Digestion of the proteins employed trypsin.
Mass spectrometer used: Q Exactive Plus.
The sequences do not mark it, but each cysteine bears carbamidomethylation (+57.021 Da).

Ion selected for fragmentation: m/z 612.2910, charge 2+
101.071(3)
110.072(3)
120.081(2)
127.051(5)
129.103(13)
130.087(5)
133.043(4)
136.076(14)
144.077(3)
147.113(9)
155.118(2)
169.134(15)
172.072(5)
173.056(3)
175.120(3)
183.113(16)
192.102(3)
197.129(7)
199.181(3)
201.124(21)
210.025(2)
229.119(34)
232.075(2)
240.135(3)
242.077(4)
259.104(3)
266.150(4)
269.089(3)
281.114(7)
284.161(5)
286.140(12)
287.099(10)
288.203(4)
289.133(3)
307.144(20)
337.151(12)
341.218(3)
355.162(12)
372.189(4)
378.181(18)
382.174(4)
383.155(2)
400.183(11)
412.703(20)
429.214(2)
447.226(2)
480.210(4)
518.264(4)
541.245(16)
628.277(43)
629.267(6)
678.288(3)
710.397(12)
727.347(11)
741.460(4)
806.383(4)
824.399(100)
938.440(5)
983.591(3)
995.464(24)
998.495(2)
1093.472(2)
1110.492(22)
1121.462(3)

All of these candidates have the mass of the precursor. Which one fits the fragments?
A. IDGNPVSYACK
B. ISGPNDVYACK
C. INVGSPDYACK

IDGNPVSYACK, labeled A. Match counts for b and y ions: 14 for A, 6 for B and 5 for C.

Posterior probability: 99%
Explained peaks: 129.103 is y1-H2O, 130.087 is y1-NH3, 133.043 is immonium C(cam), 136.076 is immonium Y, 144.077 is int. GN-CO, 147.113 is y1, 169.134 is int. PV-CO, 172.072 is int. GN, 173.056 is int. DG, 197.129 is int. PV, 201.124 is a2, 229.119 is b2, 232.075 is int. AC, 266.150 is int. PVS-H2O, 284.161 is int. PVS, 286.140 is b3, 287.099 is int. DGN, 289.133 is y2-H2O, 307.144 is y2, 372.189 is a4, 378.181 is y3, 382.174 is b4-H2O, 383.155 is b4-NH3, 400.183 is b4, 412.703 is y7^2, 447.226 is int. PVSY, 480.210 is b5-NH3, 518.264 is int. PVSYA, 541.245 is y4, 628.277 is y5, 678.288 is int. PVSYAC, 727.347 is y6, 806.383 is y7-H2O, 824.399 is y7, 938.440 is y8, 995.464 is y9, 1093.472 is y10-NH3, 1110.492 is y10